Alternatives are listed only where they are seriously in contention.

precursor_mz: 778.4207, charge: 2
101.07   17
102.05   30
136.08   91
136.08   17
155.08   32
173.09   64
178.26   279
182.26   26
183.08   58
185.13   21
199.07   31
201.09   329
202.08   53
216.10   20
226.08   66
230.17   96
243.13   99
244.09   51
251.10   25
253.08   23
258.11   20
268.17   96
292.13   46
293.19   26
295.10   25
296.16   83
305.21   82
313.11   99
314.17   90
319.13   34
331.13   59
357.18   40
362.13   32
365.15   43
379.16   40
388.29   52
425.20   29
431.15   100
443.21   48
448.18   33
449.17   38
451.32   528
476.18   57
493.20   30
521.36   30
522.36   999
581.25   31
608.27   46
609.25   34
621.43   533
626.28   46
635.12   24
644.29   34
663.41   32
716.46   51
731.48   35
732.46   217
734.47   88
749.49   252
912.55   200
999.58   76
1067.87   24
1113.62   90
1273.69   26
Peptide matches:
1) EAIENSYQVAK(tmtpro) | 0.99
Formula: C62[13C]7H111N15[15N]2O23 | Calculated mass: 1554.8214 Da | Matched intensity: 77% | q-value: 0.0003 | Protein match: Carnitine O-palmitoyltransferase 1, muscle isoform (Cpt1b, Q924X2) | Neutral mass: 1554.827 Da
Peak assignments: imm. Q (101.07) | a1 (102.05) | imm. Y (136.08) | a2 (173.09) | b2-H2O (183.08) | internal AI (185.13) | b2 (201.09) | internal NS (202.08) | internal EN-CO (216.10) | internal EN-H2O (226.08) | internal IE (243.13) | internal EN (244.09) | internal SY (251.10) | internal YQ (292.13) | b3-H2O (296.16) | intact tag (305.21) | internal ENS-H2O (313.11) | b3 (314.17) | internal ENS (331.13) | internal IEN (357.18) | internal NSY (365.15) | internal SYQ (379.16) | b4-H2O (425.20) | b4 (443.21) | y1 (451.32) | internal NSYQ (493.20) | y2 (522.36) | y3 (621.43) | b6-H2O (626.28) | b6 (644.29) | y4-H2O (731.48) | y4-NH3 (732.46) | y4 (749.49) | y5 (912.55) | y6 (999.58) | y7 (1113.62)

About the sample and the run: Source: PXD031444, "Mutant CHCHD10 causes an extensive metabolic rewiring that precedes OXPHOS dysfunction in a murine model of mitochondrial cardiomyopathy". Organism(s): Mus musculus. Recorded for this sample: material: heart. Protease for the digest: trypsin. Acquisition: HCD on Orbitrap Fusion Lumos.